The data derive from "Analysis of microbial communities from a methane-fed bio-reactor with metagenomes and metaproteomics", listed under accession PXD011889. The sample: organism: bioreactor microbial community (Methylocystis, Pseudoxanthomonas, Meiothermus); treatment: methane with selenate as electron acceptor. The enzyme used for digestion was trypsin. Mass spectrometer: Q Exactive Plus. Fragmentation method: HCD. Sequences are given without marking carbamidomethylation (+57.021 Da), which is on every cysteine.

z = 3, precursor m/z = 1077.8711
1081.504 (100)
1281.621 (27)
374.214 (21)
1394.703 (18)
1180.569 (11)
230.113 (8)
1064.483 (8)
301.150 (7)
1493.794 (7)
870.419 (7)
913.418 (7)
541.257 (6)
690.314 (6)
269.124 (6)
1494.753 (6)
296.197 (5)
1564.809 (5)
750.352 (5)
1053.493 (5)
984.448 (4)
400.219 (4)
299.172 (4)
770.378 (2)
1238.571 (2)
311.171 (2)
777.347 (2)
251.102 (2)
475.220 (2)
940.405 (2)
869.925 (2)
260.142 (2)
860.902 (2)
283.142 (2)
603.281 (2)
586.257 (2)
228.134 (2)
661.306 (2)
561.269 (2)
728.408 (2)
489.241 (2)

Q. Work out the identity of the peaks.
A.
y3 +AQR 374.214
y4 +D 489.241
y5 +N 603.281
y6 +F 750.352
y7 +Y 913.418
y8 +A 984.448
y9 +P 1081.504
y9++ 541.257
y10 +V 1180.569
y11 +T 1281.621
y12 +I 1394.703
y14 +AV 1564.809
b7 777.347
b8 +Y 940.405
b9 +L 1053.493
b11 +GQ 1238.571
b14++ +TVT 770.378
b16++ +QA 869.925
y5-NH3 586.257
y9-NH3 1064.483
b12-H2O++ 661.306
internal QT 230.113
internal TQA-H2O 283.142
internal LGQ 299.172
internal TQA 301.150
internal LGQT 400.219

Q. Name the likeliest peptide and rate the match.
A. M(ox)KETAEAYLGQTVTQAVITVPAYFNDAQR, high, 99%

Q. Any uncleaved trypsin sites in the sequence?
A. Yes: after K2 (1 in all).